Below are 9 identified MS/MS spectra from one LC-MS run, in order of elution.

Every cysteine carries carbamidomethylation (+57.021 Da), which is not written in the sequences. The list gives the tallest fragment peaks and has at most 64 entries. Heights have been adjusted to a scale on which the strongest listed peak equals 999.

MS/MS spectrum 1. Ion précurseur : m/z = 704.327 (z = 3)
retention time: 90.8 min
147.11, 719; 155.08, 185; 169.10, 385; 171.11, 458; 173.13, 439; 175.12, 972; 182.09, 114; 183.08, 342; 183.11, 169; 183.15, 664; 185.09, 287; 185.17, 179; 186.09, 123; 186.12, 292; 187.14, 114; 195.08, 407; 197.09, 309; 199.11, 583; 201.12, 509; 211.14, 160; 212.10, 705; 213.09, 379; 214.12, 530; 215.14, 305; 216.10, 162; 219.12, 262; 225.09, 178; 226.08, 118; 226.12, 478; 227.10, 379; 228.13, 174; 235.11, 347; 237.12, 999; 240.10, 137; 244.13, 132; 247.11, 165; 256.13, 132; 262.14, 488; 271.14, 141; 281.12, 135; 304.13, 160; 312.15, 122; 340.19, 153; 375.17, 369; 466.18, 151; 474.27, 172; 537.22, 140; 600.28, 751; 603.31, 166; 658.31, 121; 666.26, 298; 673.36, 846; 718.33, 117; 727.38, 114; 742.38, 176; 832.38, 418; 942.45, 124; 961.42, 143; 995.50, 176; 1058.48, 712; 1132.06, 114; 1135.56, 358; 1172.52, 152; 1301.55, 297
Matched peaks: 175.12: y1+; 474.27: y4+; 603.31: y5+; 718.33: y6+; 832.38: y7+; 961.42: y8+; 1058.48: y9+; 1172.52: y10+; 1301.55: y11+; 247.11: b2+; 304.13: b3+; 375.17: b4+; 600.28: b6+; 183.11: b2-CH4SO+; 219.12: a2+; 226.12: GAP internal; 228.13: VGA internal; 340.19: PIE internal
Possible identities:
  M(ox)VGAPQPIENPENDEGLER (confidence 0.99)

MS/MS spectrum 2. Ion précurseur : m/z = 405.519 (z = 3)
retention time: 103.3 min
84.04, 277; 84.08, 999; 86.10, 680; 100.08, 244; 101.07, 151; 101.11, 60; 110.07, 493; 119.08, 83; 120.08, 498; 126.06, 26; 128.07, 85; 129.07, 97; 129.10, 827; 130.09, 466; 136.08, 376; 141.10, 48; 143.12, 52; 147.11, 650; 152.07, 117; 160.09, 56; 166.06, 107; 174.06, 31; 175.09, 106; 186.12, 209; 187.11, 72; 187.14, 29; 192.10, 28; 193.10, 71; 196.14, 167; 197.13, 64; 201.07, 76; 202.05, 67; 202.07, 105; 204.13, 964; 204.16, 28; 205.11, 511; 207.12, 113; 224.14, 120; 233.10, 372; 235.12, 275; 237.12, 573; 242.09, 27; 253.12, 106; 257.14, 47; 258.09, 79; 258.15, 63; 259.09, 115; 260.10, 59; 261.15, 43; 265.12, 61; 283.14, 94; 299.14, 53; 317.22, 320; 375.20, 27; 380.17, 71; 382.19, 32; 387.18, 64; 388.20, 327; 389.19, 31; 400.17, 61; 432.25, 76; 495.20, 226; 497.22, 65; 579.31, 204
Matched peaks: 147.11: y1+; 204.13: y2+; 382.19: y6++; 129.10: y1-H2O+; 130.09: y1-NH3+; 186.12: y2-H2O+; 187.11: y2-NH3+; 101.07: a1+; 84.04: Q-NH3 immonium; 84.08: K-NH3 immonium; 101.11: K immonium; 110.07: H immonium; 120.08: F immonium; 136.08: Y immonium
Possible identities:
  QCYFHQFGK (confidence 0.85)

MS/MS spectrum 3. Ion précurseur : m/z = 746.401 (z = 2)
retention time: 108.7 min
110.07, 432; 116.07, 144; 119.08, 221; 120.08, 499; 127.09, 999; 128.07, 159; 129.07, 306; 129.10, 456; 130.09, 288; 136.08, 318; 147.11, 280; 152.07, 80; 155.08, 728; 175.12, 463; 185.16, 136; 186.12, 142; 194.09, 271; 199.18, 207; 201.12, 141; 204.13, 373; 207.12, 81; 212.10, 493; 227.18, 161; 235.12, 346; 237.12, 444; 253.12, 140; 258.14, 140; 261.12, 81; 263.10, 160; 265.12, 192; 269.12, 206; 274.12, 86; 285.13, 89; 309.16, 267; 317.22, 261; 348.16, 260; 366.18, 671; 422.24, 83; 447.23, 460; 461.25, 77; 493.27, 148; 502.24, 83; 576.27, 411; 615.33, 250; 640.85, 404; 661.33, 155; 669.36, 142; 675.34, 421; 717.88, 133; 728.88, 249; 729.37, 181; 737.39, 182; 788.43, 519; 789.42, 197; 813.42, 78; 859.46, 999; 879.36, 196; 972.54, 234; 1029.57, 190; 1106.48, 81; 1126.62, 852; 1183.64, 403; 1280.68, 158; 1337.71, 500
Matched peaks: 175.12: y1+; 447.23: y5+; 576.27: y6+; 675.34: y7+; 788.43: y8+; 859.46: y9+; 972.54: y10+; 1029.57: y11+; 1126.62: y12+; 1183.64: y13+; 1280.68: y14+; 640.85: y14++; 1337.71: y15+; 669.36: y15++; 155.08: b2+; 212.10: b3+; 309.16: b4+; 366.18: b5+; 194.09: b3-H2O+; 348.16: b5-H2O+; 502.24: b7-H2O+; 615.33: b8-H2O+; 127.09: a2+; 737.39: parent-H2O++; 129.07: AG internal; 422.24: PGPGL internal; 493.27: PGPGLA internal
Possible identities:
  GPGPGPGLALVEGSAGR (confidence 0.99)

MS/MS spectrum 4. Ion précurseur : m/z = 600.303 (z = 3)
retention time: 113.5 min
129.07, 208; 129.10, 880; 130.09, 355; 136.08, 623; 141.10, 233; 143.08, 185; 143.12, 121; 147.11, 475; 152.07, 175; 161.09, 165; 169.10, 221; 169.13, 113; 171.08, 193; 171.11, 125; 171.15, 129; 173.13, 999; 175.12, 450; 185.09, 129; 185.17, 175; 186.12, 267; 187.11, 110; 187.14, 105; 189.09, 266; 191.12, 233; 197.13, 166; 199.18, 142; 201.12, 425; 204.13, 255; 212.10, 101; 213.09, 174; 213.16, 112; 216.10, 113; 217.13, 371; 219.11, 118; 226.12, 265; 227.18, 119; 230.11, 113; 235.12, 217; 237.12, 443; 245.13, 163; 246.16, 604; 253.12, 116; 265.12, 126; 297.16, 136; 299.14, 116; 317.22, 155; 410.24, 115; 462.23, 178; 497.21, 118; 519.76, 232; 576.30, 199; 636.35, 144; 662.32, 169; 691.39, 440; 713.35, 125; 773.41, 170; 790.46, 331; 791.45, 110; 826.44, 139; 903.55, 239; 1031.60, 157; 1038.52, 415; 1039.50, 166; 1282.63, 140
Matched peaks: 175.12: y1+; 576.30: y5+; 713.35: y6+; 826.44: y7+; 1038.52: y9+; 519.76: y9++; 1282.63: y11+; 201.12: b2+; 462.23: y8-H2O++; 173.13: a2+
Possible identities:
  SISTQPFPDLHCGALR (confidence 0.90)

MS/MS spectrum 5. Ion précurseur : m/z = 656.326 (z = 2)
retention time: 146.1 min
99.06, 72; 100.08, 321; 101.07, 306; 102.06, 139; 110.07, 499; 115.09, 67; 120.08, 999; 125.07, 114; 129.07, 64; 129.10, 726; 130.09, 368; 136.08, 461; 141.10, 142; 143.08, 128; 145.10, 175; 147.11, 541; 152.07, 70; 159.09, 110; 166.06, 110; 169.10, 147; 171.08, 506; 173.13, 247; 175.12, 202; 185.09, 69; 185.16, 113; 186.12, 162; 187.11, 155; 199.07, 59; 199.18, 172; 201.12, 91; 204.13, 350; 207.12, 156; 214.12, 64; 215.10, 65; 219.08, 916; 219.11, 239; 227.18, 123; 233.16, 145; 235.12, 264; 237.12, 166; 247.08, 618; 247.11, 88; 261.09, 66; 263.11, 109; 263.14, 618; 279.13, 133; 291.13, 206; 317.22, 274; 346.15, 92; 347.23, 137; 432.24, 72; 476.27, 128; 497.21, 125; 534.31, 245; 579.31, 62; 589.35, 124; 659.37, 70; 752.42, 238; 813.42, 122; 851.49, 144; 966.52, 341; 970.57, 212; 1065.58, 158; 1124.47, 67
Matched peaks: 147.11: y1+; 347.23: y3+; 476.27: y4+; 589.35: y5+; 752.42: y6+; 851.49: y7+; 966.52: y8+; 1065.58: y9+; 247.08: b2+; 346.15: b3+; 129.10: y1-H2O+; 130.09: y1-NH3+; 219.08: a2+; 102.06: E immonium; 136.08: Y immonium
Possible identities:
  DMVDVYLETVK (confidence 0.99)

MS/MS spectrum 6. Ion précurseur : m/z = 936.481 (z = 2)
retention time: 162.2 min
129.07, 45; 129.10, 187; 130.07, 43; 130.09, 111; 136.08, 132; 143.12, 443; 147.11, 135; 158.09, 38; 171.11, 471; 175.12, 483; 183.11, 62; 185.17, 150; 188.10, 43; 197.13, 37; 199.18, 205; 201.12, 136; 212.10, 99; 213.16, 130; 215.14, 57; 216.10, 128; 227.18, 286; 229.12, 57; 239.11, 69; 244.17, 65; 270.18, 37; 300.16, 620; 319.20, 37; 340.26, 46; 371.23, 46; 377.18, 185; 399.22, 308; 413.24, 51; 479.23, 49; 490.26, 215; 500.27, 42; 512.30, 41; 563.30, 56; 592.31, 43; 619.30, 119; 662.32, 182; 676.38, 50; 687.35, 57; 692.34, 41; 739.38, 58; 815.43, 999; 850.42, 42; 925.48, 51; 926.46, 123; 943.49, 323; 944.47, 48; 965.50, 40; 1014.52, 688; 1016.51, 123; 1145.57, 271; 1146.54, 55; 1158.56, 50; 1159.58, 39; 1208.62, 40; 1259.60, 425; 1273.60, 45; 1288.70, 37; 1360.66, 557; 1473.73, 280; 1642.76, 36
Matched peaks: 175.12: y1+; 377.18: y3+; 490.26: y4+; 619.30: y5+; 815.43: y7+; 943.49: y8+; 1014.52: y9+; 1145.57: y10+; 1259.60: y11+; 1360.66: y12+; 1473.73: y13+; 171.11: b2+; 300.16: b3+; 399.22: b4+; 512.30: b5+; 158.09: y1-NH3+; 925.48: y8-H2O+; 926.46: y8-NH3+; 143.12: a2+; 371.23: a4+; 183.11: LS-H2O internal; 185.17: VL-CO internal; 188.10: TN-CO internal; 197.13: PV internal; 201.12: LS internal; 213.16: VL internal; 215.14: LT internal; 216.10: TN internal; 229.12: EV internal
Possible identities:
  GIEVLTNMAQPVELSDR (confidence 0.99)

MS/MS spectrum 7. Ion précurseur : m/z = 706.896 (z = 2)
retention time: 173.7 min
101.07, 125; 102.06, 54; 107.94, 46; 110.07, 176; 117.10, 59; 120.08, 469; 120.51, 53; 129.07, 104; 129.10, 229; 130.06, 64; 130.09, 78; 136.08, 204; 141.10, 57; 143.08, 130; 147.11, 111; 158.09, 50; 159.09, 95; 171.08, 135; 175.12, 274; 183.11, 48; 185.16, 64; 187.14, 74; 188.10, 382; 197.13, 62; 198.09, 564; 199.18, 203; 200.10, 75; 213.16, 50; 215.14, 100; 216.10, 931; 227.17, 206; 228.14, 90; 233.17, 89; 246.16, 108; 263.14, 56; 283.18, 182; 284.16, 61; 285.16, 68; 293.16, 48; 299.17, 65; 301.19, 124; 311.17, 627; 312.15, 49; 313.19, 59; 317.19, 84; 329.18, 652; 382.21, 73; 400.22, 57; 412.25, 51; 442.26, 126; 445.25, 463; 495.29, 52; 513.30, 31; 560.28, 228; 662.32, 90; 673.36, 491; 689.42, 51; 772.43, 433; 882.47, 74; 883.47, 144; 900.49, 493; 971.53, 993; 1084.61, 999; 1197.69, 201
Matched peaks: 175.12: y1+; 246.16: y2+; 317.19: y3+; 445.25: y4+; 560.28: y5+; 673.36: y6+; 772.43: y7+; 900.49: y8+; 971.53: y9+; 1084.61: y10+; 1197.69: y11+; 216.10: b2+; 329.18: b3+; 442.26: b4+; 513.30: b5+; 158.09: y1-NH3+; 882.47: y8-H2O+; 883.47: y8-NH3+; 198.09: b2-H2O+; 311.17: b3-H2O+; 312.15: b3-NH3+; 495.29: b5-H2O+; 188.10: a2+; 301.19: a3+; 143.08: AA internal; 185.16: VL-CO internal; 187.14: TI-CO internal; 197.13: TI-H2O internal; 199.18: IL-CO internal; 200.10: AQ internal; 213.16: VL internal; 215.14: TI internal; 227.17: IL internal; 228.14: QV internal; 299.17: AQV internal; 313.19: LAQ internal; 412.25: LAQV internal; 101.07: Q immonium
Possible identities:
  NTILAQVLDQAAR (confidence 0.99)

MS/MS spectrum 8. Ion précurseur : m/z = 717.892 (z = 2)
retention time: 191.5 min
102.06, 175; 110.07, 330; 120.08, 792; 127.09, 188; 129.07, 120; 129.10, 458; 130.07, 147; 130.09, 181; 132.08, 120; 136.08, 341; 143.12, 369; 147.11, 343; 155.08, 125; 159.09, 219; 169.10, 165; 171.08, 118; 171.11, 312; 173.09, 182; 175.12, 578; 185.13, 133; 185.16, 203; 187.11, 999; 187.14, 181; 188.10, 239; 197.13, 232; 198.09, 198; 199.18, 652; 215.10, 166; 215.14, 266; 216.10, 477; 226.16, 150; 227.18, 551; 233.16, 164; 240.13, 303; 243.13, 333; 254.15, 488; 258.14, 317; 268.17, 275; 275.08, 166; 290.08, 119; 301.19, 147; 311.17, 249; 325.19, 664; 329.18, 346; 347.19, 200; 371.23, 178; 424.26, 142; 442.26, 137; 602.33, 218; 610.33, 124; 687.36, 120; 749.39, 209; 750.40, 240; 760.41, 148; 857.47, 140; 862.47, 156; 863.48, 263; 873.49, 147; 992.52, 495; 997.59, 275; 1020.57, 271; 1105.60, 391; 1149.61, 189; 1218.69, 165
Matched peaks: 147.11: y1+; 760.41: y6+; 873.49: y7+; 1020.57: y8+; 1149.61: y9+; 173.09: b2+; 129.10: y1-H2O+; 130.09: y1-NH3+; 371.23: y3-H2O+; 155.08: b2-H2O+; 268.17: b3-H2O+; 102.06: E immonium; 120.08: F immonium
Possible identities:
  ATLEFLEEIELK (confidence 0.99)

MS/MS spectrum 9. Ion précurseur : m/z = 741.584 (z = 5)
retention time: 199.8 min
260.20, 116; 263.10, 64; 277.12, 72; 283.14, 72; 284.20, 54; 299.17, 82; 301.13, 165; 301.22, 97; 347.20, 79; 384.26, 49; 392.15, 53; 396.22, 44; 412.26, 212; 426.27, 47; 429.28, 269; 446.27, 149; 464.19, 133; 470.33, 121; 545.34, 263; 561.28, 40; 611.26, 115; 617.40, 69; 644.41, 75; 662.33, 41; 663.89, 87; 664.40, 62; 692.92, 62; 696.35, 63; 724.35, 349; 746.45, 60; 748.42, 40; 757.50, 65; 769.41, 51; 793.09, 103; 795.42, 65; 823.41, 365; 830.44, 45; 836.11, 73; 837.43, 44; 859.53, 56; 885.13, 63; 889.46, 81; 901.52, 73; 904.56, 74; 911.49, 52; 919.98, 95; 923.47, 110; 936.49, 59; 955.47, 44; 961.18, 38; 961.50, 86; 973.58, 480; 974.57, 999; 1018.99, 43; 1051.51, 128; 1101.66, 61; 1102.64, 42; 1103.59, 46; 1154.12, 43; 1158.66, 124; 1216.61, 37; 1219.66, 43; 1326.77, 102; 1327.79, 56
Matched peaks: 260.20: y2+; 470.33: y4+; 617.40: y5+; 746.45: y6+; 859.53: y7+; 1101.66: y9+; 1326.77: y11+; 663.89: y11++; 901.52: y15++; 769.41: y19+++; 793.09: y20+++; 836.11: y21+++; 885.13: y22+++; 923.47: y23+++; 961.18: y24+++; 301.13: b2+; 464.19: b3+; 611.26: b4+; 724.35: b5+; 823.41: b6+; 936.49: b7+; 1051.51: b8+; 795.42: a6+; 392.15: DFE internal; 561.28: HYFL internal
Possible identities:
  YHYFLVLDFEATCDKPQIHPQEIIEFPILK (confidence 0.99)

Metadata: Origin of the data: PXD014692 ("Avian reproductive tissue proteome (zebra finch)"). The sample material stems from Taeniopygia guttata. The sample: run type: fraction series; extract: RIPA buffer protein extract, SDS-PAGE in-gel tryptic digest. enzyme=trypsin. Measured on Q Exactive (HCD).